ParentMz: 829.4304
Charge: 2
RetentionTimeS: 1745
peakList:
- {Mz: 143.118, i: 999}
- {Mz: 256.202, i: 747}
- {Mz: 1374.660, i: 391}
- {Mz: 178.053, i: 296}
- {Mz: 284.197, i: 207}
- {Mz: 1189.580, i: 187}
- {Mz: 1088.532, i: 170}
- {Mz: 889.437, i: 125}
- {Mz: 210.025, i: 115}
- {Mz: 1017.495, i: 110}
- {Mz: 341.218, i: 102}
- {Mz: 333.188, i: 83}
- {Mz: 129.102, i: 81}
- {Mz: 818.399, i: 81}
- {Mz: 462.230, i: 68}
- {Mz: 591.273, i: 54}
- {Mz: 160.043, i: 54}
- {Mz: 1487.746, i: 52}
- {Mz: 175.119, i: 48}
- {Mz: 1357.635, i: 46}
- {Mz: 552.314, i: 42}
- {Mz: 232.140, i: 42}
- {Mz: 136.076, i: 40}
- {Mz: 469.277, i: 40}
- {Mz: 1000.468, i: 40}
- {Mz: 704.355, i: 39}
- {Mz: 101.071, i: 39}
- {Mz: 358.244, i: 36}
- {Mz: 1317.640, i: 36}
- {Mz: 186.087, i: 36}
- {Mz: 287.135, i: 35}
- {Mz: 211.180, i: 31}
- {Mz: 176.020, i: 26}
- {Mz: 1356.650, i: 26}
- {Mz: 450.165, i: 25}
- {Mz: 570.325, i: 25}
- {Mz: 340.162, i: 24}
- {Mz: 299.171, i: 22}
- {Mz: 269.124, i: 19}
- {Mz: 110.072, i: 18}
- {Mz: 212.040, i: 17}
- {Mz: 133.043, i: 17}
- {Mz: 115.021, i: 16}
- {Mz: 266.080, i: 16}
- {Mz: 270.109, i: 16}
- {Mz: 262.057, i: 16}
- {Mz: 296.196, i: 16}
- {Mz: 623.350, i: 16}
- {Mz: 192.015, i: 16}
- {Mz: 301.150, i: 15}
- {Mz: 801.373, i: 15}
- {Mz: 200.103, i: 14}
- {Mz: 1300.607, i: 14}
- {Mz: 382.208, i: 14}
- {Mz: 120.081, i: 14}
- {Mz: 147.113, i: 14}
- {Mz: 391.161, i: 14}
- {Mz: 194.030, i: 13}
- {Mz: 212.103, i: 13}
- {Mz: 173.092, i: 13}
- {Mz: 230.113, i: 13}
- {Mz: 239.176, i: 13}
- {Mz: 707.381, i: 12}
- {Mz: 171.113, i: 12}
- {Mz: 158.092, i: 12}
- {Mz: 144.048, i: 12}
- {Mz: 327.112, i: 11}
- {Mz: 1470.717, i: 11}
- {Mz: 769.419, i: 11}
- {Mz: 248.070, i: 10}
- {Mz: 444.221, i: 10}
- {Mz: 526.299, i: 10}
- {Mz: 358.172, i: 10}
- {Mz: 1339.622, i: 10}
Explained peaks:
- 175.12: y1 +R
- 232.14: y2 +G
- 333.19: y3 +T
- 462.23: y4 +E
- 591.27: y5 +E
- 704.36: y6 +L
- 818.40: y7 +N
- 889.44: y8 +A
- 1017.50: y9 +Q
- 1088.53: y10 +A
- 1189.58: y11 +T
- 1317.64: y12 +Q
- 1374.66: y13 +G
- 1487.75: y14 +L
- 171.11: b1 +[Carbamidomethyl]-I
- 284.20: b2 +L
- 341.22: b3 +G
- 469.28: b4 +Q
- 570.33: b5 +T
- 769.42: b7 +AQ
- 158.09: y1-NH3
- 444.22: y4-H2O
- 801.37: y7-NH3
- 1000.47: y9-NH3
- 1300.61: y12-NH3
- 1356.65: y13-H2O
- 1357.64: y13-NH3
- 1470.72: y14-NH3
- 552.31: b5-H2O
- 623.35: b6-H2O
- 143.12: a1
- 256.20: a2
- 173.09: internal-TA
- 186.09: internal-GQ
- 200.10: internal-AQ
- 212.10: internal-QT-H2O
- 230.11: internal-QT
- 269.12: internal-GQT-H2O
- 287.14: internal-GQT
- 299.17: internal-LGQ
- 301.15: internal-QTA
- 358.17: internal-GQTA
- 101.07: Imm-Q
Potential peptides: {"[Carbamidomethyl]-ILGQTAQANLEETGR": "80%", "something unlisted": "20%"}

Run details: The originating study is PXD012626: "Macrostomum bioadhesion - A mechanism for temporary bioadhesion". The material is from Macrostomum lignano. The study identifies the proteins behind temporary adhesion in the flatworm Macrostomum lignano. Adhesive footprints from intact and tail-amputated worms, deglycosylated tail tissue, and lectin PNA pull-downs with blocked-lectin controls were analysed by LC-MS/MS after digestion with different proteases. The sample: strain: DV1; material: adhesive footprints. Digestion enzyme: trypsin. Instrument: Q Exactive (fragmentation by HCD).